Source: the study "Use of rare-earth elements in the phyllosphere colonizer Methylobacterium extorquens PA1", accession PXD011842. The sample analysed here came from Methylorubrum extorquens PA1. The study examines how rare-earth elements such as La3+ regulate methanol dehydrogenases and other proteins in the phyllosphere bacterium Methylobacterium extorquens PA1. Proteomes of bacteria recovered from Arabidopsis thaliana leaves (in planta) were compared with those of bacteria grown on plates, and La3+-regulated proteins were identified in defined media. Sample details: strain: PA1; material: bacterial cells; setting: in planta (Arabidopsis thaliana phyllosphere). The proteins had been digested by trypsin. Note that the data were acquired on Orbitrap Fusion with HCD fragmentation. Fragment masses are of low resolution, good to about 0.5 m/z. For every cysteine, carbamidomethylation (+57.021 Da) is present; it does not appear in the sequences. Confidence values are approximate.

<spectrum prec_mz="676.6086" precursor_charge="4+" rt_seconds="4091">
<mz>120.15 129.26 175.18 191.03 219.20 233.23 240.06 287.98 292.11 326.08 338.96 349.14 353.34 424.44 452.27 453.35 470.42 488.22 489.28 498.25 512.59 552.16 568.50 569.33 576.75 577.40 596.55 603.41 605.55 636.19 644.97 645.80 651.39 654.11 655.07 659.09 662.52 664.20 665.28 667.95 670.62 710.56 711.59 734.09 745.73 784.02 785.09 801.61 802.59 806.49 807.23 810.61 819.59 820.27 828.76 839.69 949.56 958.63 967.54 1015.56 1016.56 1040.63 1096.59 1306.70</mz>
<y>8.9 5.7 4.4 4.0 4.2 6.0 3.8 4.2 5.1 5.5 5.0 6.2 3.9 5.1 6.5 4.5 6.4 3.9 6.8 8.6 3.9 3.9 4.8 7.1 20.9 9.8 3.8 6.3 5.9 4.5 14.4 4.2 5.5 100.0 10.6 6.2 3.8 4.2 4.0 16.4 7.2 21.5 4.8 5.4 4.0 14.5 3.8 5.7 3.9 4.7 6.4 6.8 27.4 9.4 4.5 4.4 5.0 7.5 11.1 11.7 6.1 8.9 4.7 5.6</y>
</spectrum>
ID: EKVLPLGDDVAFIPGHGPTGTLGQER (secure)
PTMs: none
Chemical formula: C120H191N33O38
Calculated monoisotopic mass: 2702.4028 Da
Precursor mass error: +0.9 ppm
Intensity explained: 56%
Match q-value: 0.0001
Neutral mass: 2702.405 Da
Order not fixed by the main ion series: E1-L4, P5-D9, P14-H16, P18-G20, T21-L22, G23-E25
Marked peaks: [(120.15, "Imm-F"), (175.18, "y1"), (452.27, "b4-H2O"), (470.42, "b4"), (489.28, "y4"), (569.33, "b11 2+"), (576.75, "y11 2+ or b17-H2O 3+"), (644.97, "y13-H2O 2+"), (654.11, "y13 2+"), (662.52, "b6-H2O"), (667.95, "b20 3+"), (710.56, "y14 2+"), (784.02, "y15 2+"), (819.59, "y16 2+"), (949.56, "b9-H2O"), (958.63, "y9"), (967.54, "b9"), (1015.56, "y10"), (1016.56, "y10 M+1"), (1306.70, "y13")]